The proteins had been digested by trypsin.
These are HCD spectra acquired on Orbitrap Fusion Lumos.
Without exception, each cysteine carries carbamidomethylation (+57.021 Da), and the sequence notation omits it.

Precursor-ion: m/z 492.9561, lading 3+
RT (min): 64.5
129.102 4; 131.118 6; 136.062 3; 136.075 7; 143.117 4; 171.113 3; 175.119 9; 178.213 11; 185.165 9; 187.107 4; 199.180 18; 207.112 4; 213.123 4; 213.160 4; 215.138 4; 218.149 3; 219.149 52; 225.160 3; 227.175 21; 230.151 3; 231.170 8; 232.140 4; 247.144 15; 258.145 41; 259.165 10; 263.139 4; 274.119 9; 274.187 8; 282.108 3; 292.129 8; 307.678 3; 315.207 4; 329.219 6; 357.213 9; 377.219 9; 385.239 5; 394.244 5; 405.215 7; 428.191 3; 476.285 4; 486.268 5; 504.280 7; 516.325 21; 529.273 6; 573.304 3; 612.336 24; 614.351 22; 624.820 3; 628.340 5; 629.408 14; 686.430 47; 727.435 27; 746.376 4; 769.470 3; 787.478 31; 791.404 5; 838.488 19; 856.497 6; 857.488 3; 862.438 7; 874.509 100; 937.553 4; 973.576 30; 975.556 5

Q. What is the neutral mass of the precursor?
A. Multiplying (m/z − 1.00728) by 3 gives a neutral mass of 1475.846 Da.

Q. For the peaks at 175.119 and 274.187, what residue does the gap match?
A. The residue matching the gap of 99.068 is valine (V), residue mass 99.068.

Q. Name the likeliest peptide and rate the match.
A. VFSGLVSTGLK[+114.0429]VR
Estimated confidence: confident

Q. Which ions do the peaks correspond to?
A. 175.119: y1+; 274.187: y2+; 516.325: y3+; 629.408: y4+; 315.207: y4++; 686.430: y5+; 787.478: y6+; 394.244: y6++; 874.509: y7+; 973.576: y8+; 247.144: b2+; 504.280: b5+; 769.470: y6-H2O+; 385.239: y6-H2O++; 856.497: y7-H2O+; 857.488: y7-NH3+; 486.268: b5-H2O+; 219.149: a2+; 476.285: a5+; 143.117: internal GL-CO; 171.113: internal GL; 185.165: internal LV-CO; 187.107: internal VS; 213.160: internal LV; 258.145: internal SGL; 274.119: internal FSG-H2O; 292.129: internal FSG; 357.213: internal SGLV; 405.215: internal FSGL

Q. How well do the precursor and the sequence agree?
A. The expected m/z is 492.9559, making the error +0.3 ppm.

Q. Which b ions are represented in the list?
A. b2 and b5.

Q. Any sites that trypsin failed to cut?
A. Count: 0.